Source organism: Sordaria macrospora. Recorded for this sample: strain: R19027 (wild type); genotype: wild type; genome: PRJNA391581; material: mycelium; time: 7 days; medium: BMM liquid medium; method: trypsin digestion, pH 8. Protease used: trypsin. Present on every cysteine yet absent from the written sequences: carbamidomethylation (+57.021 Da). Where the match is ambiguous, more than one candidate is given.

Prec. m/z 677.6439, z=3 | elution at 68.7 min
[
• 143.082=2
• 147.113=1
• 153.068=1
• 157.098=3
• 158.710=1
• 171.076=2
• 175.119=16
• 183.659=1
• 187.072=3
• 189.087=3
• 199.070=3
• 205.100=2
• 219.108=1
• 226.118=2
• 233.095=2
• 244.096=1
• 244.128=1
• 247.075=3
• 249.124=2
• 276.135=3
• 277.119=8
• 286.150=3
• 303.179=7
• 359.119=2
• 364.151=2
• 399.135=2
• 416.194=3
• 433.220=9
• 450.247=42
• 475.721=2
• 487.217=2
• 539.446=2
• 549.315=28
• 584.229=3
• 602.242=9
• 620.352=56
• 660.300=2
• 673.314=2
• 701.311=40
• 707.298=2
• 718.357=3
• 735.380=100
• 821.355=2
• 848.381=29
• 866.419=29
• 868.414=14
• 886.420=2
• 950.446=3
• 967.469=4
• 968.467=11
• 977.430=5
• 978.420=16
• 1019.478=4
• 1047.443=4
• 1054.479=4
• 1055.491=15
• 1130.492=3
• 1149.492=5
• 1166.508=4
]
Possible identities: {"GGEDKDVFESTMDAVFQR": "firm"}
PTMs: none
Monoisotopic mass: 2029.9051 Da
Explained intensity: 80%
Protein: Programmed cell death protein 2 C-terminal domain-containing protein (SMACR_06052, A0A8S8ZML0)
Organism: Sordaria macrospora
Order not shown by the fragments: G1-E3
Assigned peaks: y1+ +R (175.119), y2+ +Q (303.179), y3+ +F (450.247), y4+ +V (549.315), y5+ +A (620.352), y6+ +D (735.380), y7+ +M (866.419), y8+ +T (967.469), b3+ +GGE (244.096), b4+ +D (359.119), b5+ +K (487.217), b6+ +D (602.242), b7+ +V (701.311), b8+ +F (848.381), b9+ +E (977.430), y2-NH3+ (286.150), y3-NH3+ (433.220), y6-NH3+ (718.357), y8-NH3+ (950.446), y8-NH3++ (475.721), y10-NH3+ (1166.508), b6-H2O+ (584.229), a7+ (673.314), int. ST-H2O (171.076), int. GE (187.072), int. ST (189.087), int. TM-CO (205.100), int. TM (233.095), int. DK (244.128), int. MD (247.075), int. FE-CO (249.124), int. FQ (276.135), int. FE (277.119), int. FES (364.151)